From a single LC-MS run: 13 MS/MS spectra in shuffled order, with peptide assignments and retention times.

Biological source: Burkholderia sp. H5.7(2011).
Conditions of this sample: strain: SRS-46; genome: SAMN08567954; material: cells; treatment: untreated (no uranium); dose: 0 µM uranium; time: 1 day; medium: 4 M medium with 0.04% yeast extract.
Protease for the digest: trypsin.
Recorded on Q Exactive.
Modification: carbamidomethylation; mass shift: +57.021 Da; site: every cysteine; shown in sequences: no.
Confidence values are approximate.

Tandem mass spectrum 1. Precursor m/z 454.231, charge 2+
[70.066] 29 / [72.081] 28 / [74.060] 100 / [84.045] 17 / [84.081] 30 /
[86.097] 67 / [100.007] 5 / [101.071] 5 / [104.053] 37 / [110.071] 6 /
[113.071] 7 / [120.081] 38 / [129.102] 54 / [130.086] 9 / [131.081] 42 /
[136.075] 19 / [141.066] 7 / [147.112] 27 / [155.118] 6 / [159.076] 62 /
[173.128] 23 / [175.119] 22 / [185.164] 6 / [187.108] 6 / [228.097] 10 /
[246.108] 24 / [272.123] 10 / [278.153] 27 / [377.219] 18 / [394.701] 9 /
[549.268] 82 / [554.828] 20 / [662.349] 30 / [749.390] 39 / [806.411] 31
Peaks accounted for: y1 = 147.112; y2 = 278.153; y3 = 377.219; y5 = 549.268; y6 = 662.349; y7 = 749.390; y8 = 806.411; b2 = 159.076; b3 = 246.108; y1-H2O = 129.102; y1-NH3 = 130.086; y8-H2O^2+ = 394.701; b2-H2O = 141.066; b3-H2O = 228.097; a1 = 74.060; a2 = 131.081; internal GDV = 272.123; Imm-V = 72.081; Imm-K-NH3 = 84.081; Imm-L/I = 86.097; Imm-M = 104.053
Peptide call: TGSLGDVMK
Probability correct: 0.99
Alternatives: none close
Retention time: 28.9 min

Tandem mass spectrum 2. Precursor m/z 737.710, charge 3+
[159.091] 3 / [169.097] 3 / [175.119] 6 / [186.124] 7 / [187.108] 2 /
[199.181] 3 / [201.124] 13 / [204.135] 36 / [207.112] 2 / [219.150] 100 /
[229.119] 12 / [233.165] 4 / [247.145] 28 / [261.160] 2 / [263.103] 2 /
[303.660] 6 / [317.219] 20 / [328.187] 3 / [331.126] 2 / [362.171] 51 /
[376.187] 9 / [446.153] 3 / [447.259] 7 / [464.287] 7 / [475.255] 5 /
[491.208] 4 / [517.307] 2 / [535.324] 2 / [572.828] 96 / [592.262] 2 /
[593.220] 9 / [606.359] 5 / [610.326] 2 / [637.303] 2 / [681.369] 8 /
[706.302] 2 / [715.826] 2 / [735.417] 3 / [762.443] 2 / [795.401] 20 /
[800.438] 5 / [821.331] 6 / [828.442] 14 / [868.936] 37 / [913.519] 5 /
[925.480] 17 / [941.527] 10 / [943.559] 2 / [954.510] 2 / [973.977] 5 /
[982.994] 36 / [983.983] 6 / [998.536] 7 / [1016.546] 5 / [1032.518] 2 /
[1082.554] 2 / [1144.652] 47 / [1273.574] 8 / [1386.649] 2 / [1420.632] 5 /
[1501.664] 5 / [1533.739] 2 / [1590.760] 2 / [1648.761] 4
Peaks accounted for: y2 = 204.135; y3 = 317.219; y4 = 464.287; y5 = 535.324; y6 = 606.359; y11 = 1144.652; y11^2+ = 572.828; y15^2+ = 795.401; y16^2+ = 868.936; y17^2+ = 925.480; y18^2+ = 982.994; y19^2+ = 1032.518; b2 = 247.145; b3 = 362.171; b4 = 475.255; y2-H2O = 186.124; y2-NH3 = 187.108; y4-NH3 = 447.259; y18-H2O^2+ = 973.977; a2 = 219.150; internal DL-CO = 201.124; internal DL = 229.119; internal LF-CO = 233.165; internal LF = 261.160; internal FD = 263.103; internal VDL = 328.187; internal DTN = 331.126; internal DLF = 376.187; internal DTND = 446.153
Peptide call: FVDLFDTNDPREGVAAFLGK
Probability correct: 0.99
Alternatives: none close
Retention time: 53.0 min

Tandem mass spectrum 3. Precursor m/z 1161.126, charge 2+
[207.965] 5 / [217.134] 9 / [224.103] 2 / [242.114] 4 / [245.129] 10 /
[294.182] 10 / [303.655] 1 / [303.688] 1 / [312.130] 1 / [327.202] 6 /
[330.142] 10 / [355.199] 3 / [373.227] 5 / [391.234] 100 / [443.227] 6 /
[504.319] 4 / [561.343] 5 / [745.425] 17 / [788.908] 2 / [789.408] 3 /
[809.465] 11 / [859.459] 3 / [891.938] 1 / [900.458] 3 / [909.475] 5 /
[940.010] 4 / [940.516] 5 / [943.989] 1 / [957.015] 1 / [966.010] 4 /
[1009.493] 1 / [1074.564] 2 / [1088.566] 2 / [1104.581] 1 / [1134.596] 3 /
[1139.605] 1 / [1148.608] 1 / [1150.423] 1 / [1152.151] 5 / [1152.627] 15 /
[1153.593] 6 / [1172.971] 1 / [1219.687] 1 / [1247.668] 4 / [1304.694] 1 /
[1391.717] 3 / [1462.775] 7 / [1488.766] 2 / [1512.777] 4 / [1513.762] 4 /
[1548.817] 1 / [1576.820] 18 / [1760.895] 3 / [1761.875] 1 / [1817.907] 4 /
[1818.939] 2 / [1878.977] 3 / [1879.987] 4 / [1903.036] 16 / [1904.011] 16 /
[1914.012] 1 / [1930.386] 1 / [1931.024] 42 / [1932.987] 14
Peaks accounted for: y2 = 294.182; y3 = 391.234; y4 = 504.319; y5 = 561.343; y7 = 745.425; y8 = 859.459; y11 = 1074.564; y16 = 1512.777; y19^2+ = 940.010; b3 = 330.142; b4 = 443.227; b7 = 809.465; b11 = 1148.608; b12 = 1247.668; b13 = 1304.694; b14 = 1391.717; b15 = 1462.775; b16 = 1576.820; b16^2+ = 788.908; b18 = 1760.895; b19 = 1817.907; b19^2+ = 909.475; b20 = 1931.024; b20^2+ = 966.010; b3-H2O = 312.130; b19-H2O^2+ = 900.458; b20-NH3 = 1914.012; b20-H2O^2+ = 957.015; a12 = 1219.687; a16 = 1548.817; precursor-NH3^2+ = 1152.627; internal PF-CO = 217.134; internal PSG-H2O = 224.103; internal PSG = 242.114; internal PF = 245.129; internal PSGI = 355.199; y19^2+ M+1 = 940.516
Peptide call: NSQLPLRPGANVGSANPSGIPFK
Probability correct: 0.99
Alternatives: none close
Retention time: 38.6 min

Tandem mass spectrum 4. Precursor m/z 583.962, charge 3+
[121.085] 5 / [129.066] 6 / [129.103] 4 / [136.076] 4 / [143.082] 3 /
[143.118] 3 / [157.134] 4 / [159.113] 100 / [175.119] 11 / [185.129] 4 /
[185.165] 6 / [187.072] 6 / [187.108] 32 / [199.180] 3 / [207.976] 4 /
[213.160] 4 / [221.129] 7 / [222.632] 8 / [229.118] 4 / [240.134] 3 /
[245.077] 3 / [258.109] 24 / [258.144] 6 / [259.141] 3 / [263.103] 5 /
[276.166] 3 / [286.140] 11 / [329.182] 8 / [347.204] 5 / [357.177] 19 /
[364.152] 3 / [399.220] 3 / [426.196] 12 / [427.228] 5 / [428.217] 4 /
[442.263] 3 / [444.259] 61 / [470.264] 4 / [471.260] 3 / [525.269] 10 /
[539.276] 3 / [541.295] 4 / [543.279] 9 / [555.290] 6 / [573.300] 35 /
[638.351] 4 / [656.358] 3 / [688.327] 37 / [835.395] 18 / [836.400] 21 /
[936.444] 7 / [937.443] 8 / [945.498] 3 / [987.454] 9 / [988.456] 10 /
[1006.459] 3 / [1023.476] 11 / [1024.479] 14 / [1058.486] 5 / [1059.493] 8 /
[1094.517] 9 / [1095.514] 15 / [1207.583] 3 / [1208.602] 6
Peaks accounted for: y1 = 175.119; y2 = 276.166; y3 = 347.204; y4 = 444.259; y4^2+ = 222.632; y5 = 573.300; y6 = 688.327; y7 = 835.395; y8 = 936.444; y9 = 1023.476; y10 = 1094.517; b2 = 187.108; b3 = 258.144; b6 = 543.279; b7 = 656.358; y2-NH3 = 259.141; y4-NH3 = 427.228; y5-H2O = 555.290; b3-H2O = 240.134; b5-H2O = 426.196; b6-H2O = 525.269; b7-H2O = 638.351; a2 = 159.113; internal AG = 129.066; internal IA-CO = 157.134; internal IA = 185.129; internal VI-CO = 185.165; internal GE = 187.072; internal VI = 213.160; internal EV = 229.118; internal DE = 245.077; internal AGE = 258.109; internal FD = 263.103; internal GEV = 286.140; internal VAGE = 357.177; internal TFD = 364.152; y9 M+1 = 1024.479
Peptide call: SVAGEVIASTFDEPATR
Probability correct: 0.99
Alternatives: none close
Retention time: 43.4 min

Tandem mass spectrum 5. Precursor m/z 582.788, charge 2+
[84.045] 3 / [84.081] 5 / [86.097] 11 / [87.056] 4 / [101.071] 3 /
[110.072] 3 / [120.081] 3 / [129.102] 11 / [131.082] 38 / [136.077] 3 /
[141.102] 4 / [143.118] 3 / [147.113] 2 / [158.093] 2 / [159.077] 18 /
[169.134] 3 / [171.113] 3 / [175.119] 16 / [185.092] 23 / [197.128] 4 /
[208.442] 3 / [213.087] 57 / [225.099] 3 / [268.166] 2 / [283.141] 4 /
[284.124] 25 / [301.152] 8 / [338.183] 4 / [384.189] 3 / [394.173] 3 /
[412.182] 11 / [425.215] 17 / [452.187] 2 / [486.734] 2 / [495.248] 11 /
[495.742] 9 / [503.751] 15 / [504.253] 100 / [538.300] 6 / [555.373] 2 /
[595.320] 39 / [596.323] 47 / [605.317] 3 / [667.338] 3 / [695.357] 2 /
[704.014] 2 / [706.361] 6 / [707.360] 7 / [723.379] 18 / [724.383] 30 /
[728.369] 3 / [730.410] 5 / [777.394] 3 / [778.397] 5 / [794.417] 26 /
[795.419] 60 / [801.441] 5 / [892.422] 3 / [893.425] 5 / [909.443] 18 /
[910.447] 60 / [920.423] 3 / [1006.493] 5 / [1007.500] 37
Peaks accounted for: y1 = 175.119; y2 = 338.183; y3 = 425.215; y4 = 538.300; y5 = 595.320; y6 = 723.379; y7 = 794.417; y8 = 909.443; y9 = 1006.493; y9^2+ = 503.751; b2 = 159.077; y1-NH3 = 158.093; y7-NH3 = 777.394; y8-NH3 = 892.422; a2 = 131.082; internal APD = 284.124; internal PDAQ = 412.182; Imm-Q-NH3 = 84.045; Imm-L/I = 86.097; Imm-Q = 101.071; Imm-Y = 136.077
Peptide call: SAPDAQGLSYR
Probability correct: 0.99
Alternatives: none close
Retention time: 26.9 min

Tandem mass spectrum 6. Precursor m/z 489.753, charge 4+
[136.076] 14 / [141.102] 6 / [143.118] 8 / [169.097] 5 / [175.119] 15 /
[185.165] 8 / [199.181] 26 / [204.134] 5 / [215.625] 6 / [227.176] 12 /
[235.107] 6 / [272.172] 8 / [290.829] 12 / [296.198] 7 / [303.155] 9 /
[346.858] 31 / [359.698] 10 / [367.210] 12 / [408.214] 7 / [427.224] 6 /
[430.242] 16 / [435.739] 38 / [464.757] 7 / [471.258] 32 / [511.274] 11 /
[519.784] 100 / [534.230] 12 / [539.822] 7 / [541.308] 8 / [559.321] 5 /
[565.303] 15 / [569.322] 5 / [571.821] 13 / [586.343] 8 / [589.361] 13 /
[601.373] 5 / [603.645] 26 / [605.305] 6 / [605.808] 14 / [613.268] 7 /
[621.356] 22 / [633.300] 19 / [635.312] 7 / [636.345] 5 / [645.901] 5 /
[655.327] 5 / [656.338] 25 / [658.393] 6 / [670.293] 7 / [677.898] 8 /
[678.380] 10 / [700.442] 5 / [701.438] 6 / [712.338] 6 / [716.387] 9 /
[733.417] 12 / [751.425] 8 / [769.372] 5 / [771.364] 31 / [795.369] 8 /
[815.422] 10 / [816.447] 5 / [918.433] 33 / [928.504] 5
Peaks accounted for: y1 = 175.119; y2 = 272.172; y5 = 586.343; y6 = 733.417; y6^2+ = 367.210; y7^2+ = 435.739; y7^3+ = 290.829; y8^2+ = 471.258; y9^2+ = 519.784; y9^3+ = 346.858; y11^2+ = 605.808; y15^3+ = 565.303; y16^3+ = 603.645; b4 = 534.230; b5 = 633.300; b8 = 918.433; y5-NH3 = 569.322; y6-NH3 = 716.387; y7-NH3^2+ = 427.224; y9-NH3^2+ = 511.274; b13-H2O^2+ = 712.338; a2 = 235.107; a5 = 605.305; internal PA-CO = 141.102; internal PA = 169.097
Peptide call: FDDRVIGDPAHFASRPR
Probability correct: 0.99
Alternatives: none close
Retention time: 33.1 min

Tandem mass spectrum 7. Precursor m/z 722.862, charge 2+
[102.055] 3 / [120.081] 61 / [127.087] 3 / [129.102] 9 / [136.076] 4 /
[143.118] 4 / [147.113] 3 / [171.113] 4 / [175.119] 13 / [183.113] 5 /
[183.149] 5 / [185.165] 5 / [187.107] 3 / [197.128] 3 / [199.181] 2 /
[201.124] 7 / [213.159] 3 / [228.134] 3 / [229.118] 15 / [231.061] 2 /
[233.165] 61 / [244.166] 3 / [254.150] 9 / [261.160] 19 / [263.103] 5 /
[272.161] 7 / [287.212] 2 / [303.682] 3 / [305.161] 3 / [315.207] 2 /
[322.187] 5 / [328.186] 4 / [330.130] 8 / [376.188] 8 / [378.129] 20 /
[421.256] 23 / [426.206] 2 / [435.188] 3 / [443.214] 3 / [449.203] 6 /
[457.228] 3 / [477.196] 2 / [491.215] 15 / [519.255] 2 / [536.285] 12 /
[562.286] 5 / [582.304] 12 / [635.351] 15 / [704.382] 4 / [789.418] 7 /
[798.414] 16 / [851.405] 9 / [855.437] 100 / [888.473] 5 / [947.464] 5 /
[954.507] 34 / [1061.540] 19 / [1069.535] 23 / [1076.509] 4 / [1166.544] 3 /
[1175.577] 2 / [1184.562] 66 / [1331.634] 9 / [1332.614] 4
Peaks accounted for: y1 = 175.119; y2 = 322.187; y3 = 421.256; y4 = 536.285; y5 = 635.351; y6 = 798.414; y7 = 855.437; y8 = 954.507; y9 = 1069.535; y10 = 1184.562; y11 = 1331.634; b2 = 261.160; b3 = 376.188; b4 = 491.215; y2-NH3 = 305.161; y4-NH3 = 519.255; y10-H2O = 1166.544; a2 = 233.165; internal DD = 231.061; internal FD = 263.103; internal DDV = 330.130; internal FDD = 378.129; internal DVGY = 435.188; internal FDDV = 477.196; Imm-F = 120.081; Imm-Y = 136.076
Peptide call: LFDDVGYVDVFR
Probability correct: 0.99
Alternatives: none close
Retention time: 50.9 min

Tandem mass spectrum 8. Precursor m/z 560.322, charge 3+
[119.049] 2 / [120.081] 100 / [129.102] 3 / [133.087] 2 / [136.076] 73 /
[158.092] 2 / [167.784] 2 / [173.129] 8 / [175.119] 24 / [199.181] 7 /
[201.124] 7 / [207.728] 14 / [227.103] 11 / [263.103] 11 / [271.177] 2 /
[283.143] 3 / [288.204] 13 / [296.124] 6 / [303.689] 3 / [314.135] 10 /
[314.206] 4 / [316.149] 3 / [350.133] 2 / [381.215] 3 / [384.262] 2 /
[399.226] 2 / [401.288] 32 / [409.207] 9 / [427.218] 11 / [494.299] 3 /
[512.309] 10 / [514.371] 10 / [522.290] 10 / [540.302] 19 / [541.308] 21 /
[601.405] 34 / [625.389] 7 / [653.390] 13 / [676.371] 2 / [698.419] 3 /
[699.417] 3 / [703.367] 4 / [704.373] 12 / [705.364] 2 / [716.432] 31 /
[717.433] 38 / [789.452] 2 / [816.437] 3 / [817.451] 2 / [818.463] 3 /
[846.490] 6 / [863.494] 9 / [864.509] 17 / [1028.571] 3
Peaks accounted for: y1 = 175.119; y2 = 288.204; y3 = 401.288; y4 = 514.371; y5 = 601.405; y6 = 716.432; y7 = 863.494; b4 = 427.218; b5 = 540.302; b6 = 653.390; y1-NH3 = 158.092; y2-NH3 = 271.177; y3-NH3 = 384.262; y6-H2O = 698.419; b4-H2O = 409.207; b5-H2O = 522.290; a4 = 399.226; a5 = 512.309; a6 = 625.389; internal SL-CO = 173.129; internal SL = 201.124; internal PE = 227.103; internal FD = 263.103; internal PES-H2O = 296.124; internal PES = 314.135; internal SLL = 314.206; internal DSL = 316.149; internal FDS = 350.133; internal PESLLY = 703.367; Imm-F = 120.081; Imm-Y = 136.076
Peptide call: IPESLLYFDSLLLR
Probability correct: 0.99
Alternatives: none close
Retention time: 56.7 min

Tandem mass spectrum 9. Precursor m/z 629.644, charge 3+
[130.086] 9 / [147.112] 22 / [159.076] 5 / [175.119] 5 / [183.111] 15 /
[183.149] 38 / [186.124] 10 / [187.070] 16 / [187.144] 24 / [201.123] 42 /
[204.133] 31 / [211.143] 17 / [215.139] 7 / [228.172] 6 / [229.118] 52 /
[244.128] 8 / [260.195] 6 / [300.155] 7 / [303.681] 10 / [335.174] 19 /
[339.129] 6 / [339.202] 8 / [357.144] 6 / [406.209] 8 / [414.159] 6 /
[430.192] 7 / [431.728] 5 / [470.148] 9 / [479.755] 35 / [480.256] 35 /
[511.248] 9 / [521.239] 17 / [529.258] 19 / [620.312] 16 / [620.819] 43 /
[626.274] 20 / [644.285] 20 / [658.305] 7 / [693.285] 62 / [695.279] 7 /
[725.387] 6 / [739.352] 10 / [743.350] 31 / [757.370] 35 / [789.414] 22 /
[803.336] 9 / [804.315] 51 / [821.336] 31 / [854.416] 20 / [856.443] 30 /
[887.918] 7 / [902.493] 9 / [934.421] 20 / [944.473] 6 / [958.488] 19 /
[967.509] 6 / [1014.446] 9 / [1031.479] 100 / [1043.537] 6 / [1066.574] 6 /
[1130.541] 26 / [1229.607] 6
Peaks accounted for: y1 = 147.112; y2 = 204.133; y3 = 335.174; y4 = 406.209; y5 = 521.239; y7 = 693.285; y8 = 821.336; y9 = 934.421; y10 = 1031.479; y11 = 1130.541; y12 = 1229.607; b2 = 229.118; b3 = 300.155; b6 = 658.305; b7 = 757.370; b8 = 856.443; b10 = 1066.574; y1-NH3 = 130.086; y2-H2O = 186.124; y8-H2O = 803.336; y8-NH3 = 804.315; y10-NH3 = 1014.446; b7-H2O = 739.352; a2 = 201.123; internal DA-CO = 159.076; internal PL-CO = 183.149; internal DA = 187.070; internal PL = 211.143; internal KV = 228.172; internal DK = 244.128; internal PLQ = 339.202; internal ADDK = 430.192; internal PLQGD = 511.248; internal PLQGDD = 626.274
Peptide call: IDADDKVVPLQGDDAMGK
Probability correct: 0.99
Alternatives: none close
Retention time: 34.5 min

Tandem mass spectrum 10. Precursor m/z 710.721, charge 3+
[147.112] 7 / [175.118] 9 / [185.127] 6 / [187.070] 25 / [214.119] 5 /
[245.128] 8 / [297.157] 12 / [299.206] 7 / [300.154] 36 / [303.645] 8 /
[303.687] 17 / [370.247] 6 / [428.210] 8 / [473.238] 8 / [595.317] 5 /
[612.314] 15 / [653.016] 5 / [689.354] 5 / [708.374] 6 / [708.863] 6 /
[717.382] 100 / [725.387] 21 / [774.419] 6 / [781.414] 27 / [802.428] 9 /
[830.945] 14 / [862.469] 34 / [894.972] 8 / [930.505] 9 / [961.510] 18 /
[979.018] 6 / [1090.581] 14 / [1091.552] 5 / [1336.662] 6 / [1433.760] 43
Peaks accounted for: y1 = 175.118; y5 = 612.314; y6 = 725.387; y7 = 862.469; y8 = 961.510; y9 = 1090.581; y10^2+ = 595.317; y12 = 1433.760; y12^2+ = 717.382; y14^2+ = 802.428; b2 = 187.070; b3 = 300.154; b5 = 428.210; y6-NH3 = 708.374; y12-NH3^2+ = 708.863; internal AI = 185.127; internal NV = 214.119; internal PF = 245.128; internal PFVE = 473.238
Peptide call: DAIAGVGIPFVEVHLSNVHR
Probability correct: 0.99
Alternatives: none close
Retention time: 51.1 min

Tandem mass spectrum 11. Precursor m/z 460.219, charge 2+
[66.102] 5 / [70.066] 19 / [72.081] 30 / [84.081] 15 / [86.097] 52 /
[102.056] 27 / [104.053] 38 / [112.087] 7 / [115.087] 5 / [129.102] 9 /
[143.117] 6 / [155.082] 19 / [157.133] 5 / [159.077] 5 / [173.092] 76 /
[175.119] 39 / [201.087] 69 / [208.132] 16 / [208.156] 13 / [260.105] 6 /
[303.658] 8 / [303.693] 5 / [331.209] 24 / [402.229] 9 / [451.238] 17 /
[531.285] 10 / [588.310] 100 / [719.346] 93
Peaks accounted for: y1 = 175.119; y3 = 331.209; y5 = 531.285; y6 = 588.310; y7 = 719.346; b2 = 201.087; a2 = 173.092; internal MGA = 260.105; Imm-V = 72.081; Imm-E = 102.056; Imm-M = 104.053; Imm-R-NH3 = 112.087
Peptide call: AEMGAEGVR
Probability correct: 0.99
Alternatives: none close
Retention time: 21.9 min

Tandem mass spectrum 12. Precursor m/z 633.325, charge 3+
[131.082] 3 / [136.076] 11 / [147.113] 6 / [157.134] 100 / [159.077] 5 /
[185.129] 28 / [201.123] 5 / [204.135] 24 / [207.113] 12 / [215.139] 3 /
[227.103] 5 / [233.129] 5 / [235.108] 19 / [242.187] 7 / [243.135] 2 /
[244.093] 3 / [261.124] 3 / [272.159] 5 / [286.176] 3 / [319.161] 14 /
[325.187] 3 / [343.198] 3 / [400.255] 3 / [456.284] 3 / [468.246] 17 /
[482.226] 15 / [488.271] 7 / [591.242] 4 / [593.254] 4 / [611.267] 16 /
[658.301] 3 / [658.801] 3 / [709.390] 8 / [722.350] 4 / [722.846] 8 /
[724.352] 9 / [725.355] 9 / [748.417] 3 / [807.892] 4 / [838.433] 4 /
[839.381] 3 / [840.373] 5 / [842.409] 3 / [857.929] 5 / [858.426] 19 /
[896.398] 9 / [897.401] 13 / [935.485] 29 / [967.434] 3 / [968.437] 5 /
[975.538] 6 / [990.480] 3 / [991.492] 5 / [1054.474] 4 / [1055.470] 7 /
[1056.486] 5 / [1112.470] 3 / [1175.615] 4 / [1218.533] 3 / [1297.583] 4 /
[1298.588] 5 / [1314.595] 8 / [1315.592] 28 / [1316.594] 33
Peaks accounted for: y1 = 147.113; y2 = 204.135; y3 = 319.161; y4 = 482.226; y5 = 611.267; y6 = 724.352; y7 = 839.381; y8 = 896.398; y9 = 967.434; y10 = 1054.474; y12 = 1314.595; b2 = 185.129; b3 = 286.176; b4 = 343.198; b5 = 456.284; y5-H2O = 593.254; b4-H2O = 325.187; a2 = 157.134; internal TG-CO = 131.082; internal TG = 159.077; internal IT = 215.139; internal PY-CO = 233.129; internal LK = 242.187; internal IE = 243.135; internal AGD = 244.093; internal PY = 261.124; internal ITG = 272.159; internal TGLK = 400.255; internal PYSAGD = 591.242; Imm-Y = 136.076
Peptide call: AITGLKPYSAGDIEYDGK
Probability correct: 0.99
Alternatives: none close
Retention time: 35.7 min

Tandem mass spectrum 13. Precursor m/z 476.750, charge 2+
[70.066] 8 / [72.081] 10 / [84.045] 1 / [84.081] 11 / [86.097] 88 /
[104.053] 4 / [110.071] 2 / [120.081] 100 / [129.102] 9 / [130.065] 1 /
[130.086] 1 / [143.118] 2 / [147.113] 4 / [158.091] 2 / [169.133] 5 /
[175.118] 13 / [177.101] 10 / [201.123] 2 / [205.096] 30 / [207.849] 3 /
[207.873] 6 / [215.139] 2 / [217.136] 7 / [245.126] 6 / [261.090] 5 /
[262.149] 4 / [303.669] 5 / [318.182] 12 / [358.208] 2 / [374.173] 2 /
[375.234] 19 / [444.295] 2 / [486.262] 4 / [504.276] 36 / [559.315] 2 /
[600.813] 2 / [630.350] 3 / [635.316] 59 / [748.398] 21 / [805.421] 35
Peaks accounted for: y1 = 175.118; y2 = 262.149; y3 = 375.234; y4 = 504.276; y5 = 635.316; y6 = 748.398; y7 = 805.421; b2 = 205.096; b3 = 318.182; y1-NH3 = 158.091; y2-NH3 = 245.126; y3-NH3 = 358.208; y4-H2O = 486.262; a2 = 177.101; internal LS = 201.123; internal ME = 261.090; internal LME = 374.173; Imm-E-H2O = 84.045; Imm-L/I = 86.097; Imm-M = 104.053; Imm-F = 120.081
Peptide call: FGLMELSR
Probability correct: 0.99
Alternatives: none close
Retention time: 41.8 min